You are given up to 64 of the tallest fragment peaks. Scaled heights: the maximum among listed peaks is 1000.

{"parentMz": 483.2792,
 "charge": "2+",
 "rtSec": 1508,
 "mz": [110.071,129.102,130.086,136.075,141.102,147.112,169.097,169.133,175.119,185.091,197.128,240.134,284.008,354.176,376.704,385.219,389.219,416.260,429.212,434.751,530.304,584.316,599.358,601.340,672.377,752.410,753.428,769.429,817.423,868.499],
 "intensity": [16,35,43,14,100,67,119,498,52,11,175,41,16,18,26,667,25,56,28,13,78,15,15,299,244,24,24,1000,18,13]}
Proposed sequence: PVPAANGAIR (99%)
Precursor mass error: -1.6 ppm
Explained intensity: 92%
Protein: E3 ubiquitin-protein ligase TRIM33 (TRIM33, Q9UPN9)
Position in protein: 449-458
Taxon: Homo sapiens
Precursor neutral mass: 964.544 Da
Fragment matches: 175.119 is y1; 416.260 is y4; 530.304 is y5; 601.340 is y6; 672.377 is y7; 769.429 is y8; 385.219 is y8 2+; 868.499 is y9; 434.751 is y9 2+; 197.128 is b2; 584.316 is y6-NH3; 752.410 is y8-NH3; 376.704 is y8-NH3 2+; 169.133 is a2; 141.102 is internal PA-CO; 169.097 is internal PA; 240.134 is internal PAA; 354.176 is internal PAAN

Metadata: In terms of species, the sample is from Homo sapiens. Fragmentation by HCD.